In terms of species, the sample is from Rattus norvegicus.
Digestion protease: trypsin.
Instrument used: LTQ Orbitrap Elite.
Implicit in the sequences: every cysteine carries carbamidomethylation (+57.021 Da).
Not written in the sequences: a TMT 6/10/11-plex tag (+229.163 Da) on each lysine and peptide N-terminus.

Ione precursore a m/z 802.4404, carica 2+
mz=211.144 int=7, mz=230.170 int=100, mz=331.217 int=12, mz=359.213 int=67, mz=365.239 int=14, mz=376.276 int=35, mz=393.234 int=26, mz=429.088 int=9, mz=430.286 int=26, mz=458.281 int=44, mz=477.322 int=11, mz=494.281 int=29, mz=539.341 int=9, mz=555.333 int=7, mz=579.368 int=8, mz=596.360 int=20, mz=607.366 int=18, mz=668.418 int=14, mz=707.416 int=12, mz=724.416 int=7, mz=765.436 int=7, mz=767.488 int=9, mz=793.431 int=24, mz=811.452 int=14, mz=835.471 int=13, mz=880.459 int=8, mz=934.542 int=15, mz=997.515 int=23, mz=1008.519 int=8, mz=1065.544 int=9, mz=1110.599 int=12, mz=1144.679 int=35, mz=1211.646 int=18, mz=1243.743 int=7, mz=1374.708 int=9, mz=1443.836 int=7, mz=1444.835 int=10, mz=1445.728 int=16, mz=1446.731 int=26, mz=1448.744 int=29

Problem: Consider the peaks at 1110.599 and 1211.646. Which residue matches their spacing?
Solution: The interval measures 101.047 and matches threonine (T), residue mass 101.048.

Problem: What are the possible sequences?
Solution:
  YTLGESQGYK (confidence 99%)

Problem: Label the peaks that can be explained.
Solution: y1 = 376.276; y2 = 539.341; y3 = 596.360; y4 = 724.416; y5 = 811.452; y7 = 997.515; y8 = 1110.599; y9 = 1211.646; b1 = 393.234; b2 = 494.281; b3 = 607.366; b5 = 793.431; b6 = 880.459; b7 = 1008.519; b8 = 1065.544; a1 = 365.239; a3 = 579.368; a5 = 765.436; whole tag = 230.170

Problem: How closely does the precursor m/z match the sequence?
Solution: The mass error is +0.2 ppm, as the calculated m/z is 802.4402.

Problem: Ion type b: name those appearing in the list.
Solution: b1, b2, b3, b5, b6, b7 and b8.

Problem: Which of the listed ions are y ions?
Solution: y1, y2, y3, y4, y5, y7, y8 and y9.

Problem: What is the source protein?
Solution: Leukotriene A-4 hydrolase (Lta4h, P30349), residues 74 to 83.